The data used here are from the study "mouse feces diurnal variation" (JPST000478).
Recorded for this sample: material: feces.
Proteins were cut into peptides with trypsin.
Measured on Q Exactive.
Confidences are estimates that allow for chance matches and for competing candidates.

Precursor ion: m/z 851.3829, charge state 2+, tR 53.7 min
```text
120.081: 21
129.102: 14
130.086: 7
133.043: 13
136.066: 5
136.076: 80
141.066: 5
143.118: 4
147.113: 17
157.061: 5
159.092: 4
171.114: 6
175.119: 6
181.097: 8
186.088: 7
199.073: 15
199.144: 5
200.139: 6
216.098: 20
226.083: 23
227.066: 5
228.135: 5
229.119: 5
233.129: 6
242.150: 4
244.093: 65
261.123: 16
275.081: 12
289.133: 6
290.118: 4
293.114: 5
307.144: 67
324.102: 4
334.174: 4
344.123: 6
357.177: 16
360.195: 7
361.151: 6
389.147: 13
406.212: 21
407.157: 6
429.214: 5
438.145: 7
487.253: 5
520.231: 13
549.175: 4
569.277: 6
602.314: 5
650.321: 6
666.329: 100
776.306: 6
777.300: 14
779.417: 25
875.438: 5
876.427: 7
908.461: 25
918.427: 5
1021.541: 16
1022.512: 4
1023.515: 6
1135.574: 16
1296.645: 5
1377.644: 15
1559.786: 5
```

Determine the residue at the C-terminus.
Lysine (K).

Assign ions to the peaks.
666.329 -> y5 | 136.076 -> imm(Y) | 307.144 -> y2 | 244.093 -> b2 | 908.461 -> y7 | 779.417 -> y6 | 226.083 -> b2-H2O | 406.212 -> y3 | 216.098 -> a2 | 147.113 -> y1 | 1021.541 -> y8 | 1135.574 -> y9 | 357.177 -> NLE internal | 261.123 -> PY internal | 129.102 -> y1-H2O | 389.147 -> b3-H2O | 133.043 -> imm(C(cam)) | 275.081 -> C[Carbamidomethyl]N internal | 438.145 -> NYC[Carbamidomethyl] internal | 360.195 -> PYV internal | 130.086 -> y1-NH3 | 289.133 -> y2-H2O | 776.306 -> b6-H2O | 407.157 -> b3 | 233.129 -> PY-CO internal | 569.277 -> y4 | 200.139 -> NL-CO internal | 228.135 -> NL internal | 227.066 -> b2-NH3 | 290.118 -> y2-NH3 | 324.102 -> YC[Carbamidomethyl] internal | 549.175 -> b4-H2O

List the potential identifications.
ENYC[Carbamidomethyl]NLELPYVC[Carbamidomethyl]K (high)

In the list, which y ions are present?
y1, y2, y3, y4, y5, y6, y7, y8 and y9.

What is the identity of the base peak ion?
The peak at m/z 666.329 is the ion y5, which here means the last 5 residues (PYVCK), charge 1+.

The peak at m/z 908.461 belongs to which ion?
The signal at m/z 908.461 corresponds to y7, namely the last 7 residues (ELPYVCK), charge 1+.